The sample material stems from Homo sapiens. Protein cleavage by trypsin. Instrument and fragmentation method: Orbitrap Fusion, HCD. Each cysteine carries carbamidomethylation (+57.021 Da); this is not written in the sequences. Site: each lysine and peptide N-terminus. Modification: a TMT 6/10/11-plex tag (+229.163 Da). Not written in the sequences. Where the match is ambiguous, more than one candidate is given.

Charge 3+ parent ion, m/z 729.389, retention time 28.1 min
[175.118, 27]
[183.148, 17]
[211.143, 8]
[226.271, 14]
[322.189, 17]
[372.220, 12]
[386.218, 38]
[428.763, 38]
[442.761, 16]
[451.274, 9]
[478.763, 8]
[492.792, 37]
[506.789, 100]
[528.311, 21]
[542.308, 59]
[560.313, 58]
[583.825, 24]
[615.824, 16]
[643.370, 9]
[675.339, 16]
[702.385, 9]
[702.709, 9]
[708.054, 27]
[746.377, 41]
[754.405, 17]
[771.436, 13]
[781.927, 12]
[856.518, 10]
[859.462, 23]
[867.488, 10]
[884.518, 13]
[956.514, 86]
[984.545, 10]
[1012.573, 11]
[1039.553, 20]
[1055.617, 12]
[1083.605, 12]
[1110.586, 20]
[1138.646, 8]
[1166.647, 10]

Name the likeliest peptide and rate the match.
RQEQIQAM[+15.9949]PLADSQAVR
Confidence: firm, 99%

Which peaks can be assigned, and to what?
175.118 -> y1; 183.148 -> int(PL-CO); 211.143 -> int(PL); 322.189 -> b3++; 386.218 -> b4++; 442.761 -> b5++; 478.763 -> y9++; 506.789 -> b6++; 542.308 -> b7++; 560.313 -> y5; 615.824 -> b8++; 643.370 -> b3; 675.339 -> y6; 708.054 -> precursor-CH4SO+++; 746.377 -> y7; 754.405 -> b4-NH3; 771.436 -> b4; 856.518 -> a5; 859.462 -> y8; 867.488 -> b5-NH3; 884.518 -> b5; 956.514 -> y9; 1012.573 -> b6; 1039.553 -> y10-CH4SO; 1055.617 -> a7; 1083.605 -> b7; 1110.586 -> y11-CH4SO; 1166.647 -> b8-CH4SO

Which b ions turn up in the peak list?
b3, b4, b5, b6, b7 and b8.

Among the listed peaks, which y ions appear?
y1, y5, y6, y7, y8 and y9.

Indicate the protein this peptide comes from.
Plectin (PLEC, Q15149), residues 1366 to 1382.